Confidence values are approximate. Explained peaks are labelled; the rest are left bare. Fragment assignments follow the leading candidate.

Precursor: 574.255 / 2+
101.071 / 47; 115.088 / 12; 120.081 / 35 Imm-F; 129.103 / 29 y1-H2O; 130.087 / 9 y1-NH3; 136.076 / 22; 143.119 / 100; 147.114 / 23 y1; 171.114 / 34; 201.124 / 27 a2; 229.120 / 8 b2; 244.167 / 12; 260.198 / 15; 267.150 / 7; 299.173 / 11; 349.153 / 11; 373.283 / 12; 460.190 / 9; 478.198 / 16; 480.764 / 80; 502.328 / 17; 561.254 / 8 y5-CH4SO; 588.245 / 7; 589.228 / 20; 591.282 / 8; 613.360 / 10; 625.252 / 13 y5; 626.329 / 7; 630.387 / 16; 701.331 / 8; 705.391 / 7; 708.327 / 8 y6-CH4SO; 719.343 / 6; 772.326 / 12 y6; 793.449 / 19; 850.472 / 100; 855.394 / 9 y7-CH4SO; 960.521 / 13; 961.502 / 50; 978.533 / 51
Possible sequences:
- EVFFTDDM(ox)K (confidence 90%)
Chemical formula: C51H74N10O18S; Theoretical neutral mass: 1146.4903 Da; Share of listed intensity explained: 20%; Protein's organism: Acididesulfobacillus acetoxydans; Observed mass: 1146.495 Da; Residues whose order the peaks leave open: E1-V2, T5-M8
Probable second peptide in the scan: AVQGYQEILK, charge 2, m/z 574.82; its peaks: 171.11 [b2], 260.20 [y2], 299.17 [b3], 373.28 [y3], 502.33 [y4], 630.39 [y5], 793.45 [y6], 850.47 [y7], 978.53 [y8]

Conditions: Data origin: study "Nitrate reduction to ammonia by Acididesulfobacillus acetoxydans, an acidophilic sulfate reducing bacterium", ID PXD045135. In terms of species, the sample is from Acididesulfobacillus acetoxydans. Recorded for this sample: strain: DSM 29876; material: cells; medium: anoxic basal medium with glycerol and yeast extract; time: mid-exponential phase; treatment: sulfate as electron acceptor (20 mM sulfate). The proteins were cleaved with trypsin. Fragmentation by HCD; spectra measured on Orbitrap Exploris 480.